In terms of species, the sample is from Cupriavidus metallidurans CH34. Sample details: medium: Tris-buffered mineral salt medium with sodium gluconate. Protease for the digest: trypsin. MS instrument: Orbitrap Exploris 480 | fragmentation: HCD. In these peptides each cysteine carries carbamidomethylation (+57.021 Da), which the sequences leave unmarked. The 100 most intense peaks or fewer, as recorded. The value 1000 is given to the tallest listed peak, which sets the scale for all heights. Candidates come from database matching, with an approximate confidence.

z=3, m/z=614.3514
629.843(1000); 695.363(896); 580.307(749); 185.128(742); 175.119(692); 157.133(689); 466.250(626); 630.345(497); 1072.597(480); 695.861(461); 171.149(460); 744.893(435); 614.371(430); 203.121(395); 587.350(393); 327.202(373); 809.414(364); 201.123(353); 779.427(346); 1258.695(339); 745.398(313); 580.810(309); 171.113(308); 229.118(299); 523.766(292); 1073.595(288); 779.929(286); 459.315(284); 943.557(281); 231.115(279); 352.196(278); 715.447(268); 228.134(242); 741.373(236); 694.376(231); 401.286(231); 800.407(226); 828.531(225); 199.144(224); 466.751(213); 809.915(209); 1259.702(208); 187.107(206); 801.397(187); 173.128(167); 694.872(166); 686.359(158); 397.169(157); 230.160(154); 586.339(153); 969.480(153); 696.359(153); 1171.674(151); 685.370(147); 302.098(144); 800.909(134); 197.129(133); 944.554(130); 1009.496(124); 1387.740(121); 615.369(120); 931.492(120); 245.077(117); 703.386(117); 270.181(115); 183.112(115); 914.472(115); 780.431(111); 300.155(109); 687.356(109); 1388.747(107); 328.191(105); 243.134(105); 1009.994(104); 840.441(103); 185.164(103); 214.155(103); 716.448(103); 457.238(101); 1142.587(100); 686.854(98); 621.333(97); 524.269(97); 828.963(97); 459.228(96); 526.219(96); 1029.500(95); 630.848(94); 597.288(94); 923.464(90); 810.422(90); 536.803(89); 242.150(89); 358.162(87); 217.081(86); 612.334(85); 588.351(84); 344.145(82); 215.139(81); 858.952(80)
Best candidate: LAVGLESVEDLKADLLR
Est. probability: 99%
Molecular formula: C81H141N21O27; Intensity explained: 34%; Backbone bonds with an ion: 12 of 16; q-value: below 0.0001; Source protein: O-succinylhomoserine sulfhydrylase (metB, Q1LKJ0); Residues: 382-398; Organism: Cupriavidus metallidurans; Precursor neutral mass: 1840.032 Da
Peak annotations:
m/z 157.13: a2
m/z 175.12: y1
m/z 185.13: b2
m/z 228.13: int. AVG
m/z 270.18: int. VGL
m/z 300.16: int. GLE
m/z 344.15: int. VED
m/z 358.16: int. EDL
m/z 401.29: y3
m/z 536.80: y9²⁺
m/z 586.34: y10²⁺
m/z 587.35: y5
m/z 588.35: y5 M+1
m/z 621.33: y11-NH3²⁺
m/z 685.37: y12-H2O²⁺
m/z 694.38: y12²⁺
m/z 694.87: y12²⁺ M+1
m/z 715.45: y6
m/z 716.45: y6 M+1
m/z 779.43: y14²⁺
m/z 779.93: y14²⁺ M+1
m/z 780.43: y14²⁺ M+2
m/z 828.53: y7
m/z 828.96: y15²⁺
m/z 943.56: y8
m/z 944.55: y8 M+1
m/z 1072.60: y9
m/z 1073.60: y9 M+1
m/z 1171.67: y10
m/z 1258.70: y11
m/z 1259.70: y11 M+1
m/z 1387.74: y12
m/z 1388.75: y12 M+1